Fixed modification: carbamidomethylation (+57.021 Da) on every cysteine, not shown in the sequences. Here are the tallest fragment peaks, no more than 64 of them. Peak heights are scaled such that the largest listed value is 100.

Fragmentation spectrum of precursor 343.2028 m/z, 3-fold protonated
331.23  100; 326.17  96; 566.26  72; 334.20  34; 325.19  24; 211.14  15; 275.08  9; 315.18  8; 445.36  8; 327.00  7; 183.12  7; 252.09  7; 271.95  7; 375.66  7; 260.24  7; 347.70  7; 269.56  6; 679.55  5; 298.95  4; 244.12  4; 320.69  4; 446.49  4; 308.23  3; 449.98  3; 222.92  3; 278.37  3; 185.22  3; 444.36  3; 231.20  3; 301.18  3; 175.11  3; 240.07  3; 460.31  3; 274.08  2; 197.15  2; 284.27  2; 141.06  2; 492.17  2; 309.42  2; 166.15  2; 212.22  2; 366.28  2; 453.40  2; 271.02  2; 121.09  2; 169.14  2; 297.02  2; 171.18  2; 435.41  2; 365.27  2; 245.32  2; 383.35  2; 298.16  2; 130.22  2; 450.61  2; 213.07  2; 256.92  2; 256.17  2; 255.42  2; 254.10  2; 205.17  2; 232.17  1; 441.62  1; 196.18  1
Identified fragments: 260.24 y2 +IK, 331.23 y3 +A, 444.36 y4 +L, 222.92 y4++, 449.98 y8++, 334.20 b3 +EGF, 566.26 b5-H2O
Match: EGFHILAIK [highly likely, 95%]
PTMs: none
Precursor mass error: +0.3 ppm
Explained intensity: 42%
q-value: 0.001
Organism: Staphylococcus aureus
Measured neutral mass: 1026.587 Da
Residues whose order the peaks leave open: G2-F3, H4-I5, I8-K9

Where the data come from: The sample material stems from Staphylococcus aureus subsp. aureus str. Newman. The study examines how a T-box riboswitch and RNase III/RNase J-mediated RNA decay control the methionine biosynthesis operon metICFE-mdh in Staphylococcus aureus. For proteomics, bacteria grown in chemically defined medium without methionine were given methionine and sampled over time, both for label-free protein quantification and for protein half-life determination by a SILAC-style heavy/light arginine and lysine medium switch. The proteins underwent trypsin digestion. Acquired with CID fragmentation. MS2 resolution: low (0.5 m/z tolerance).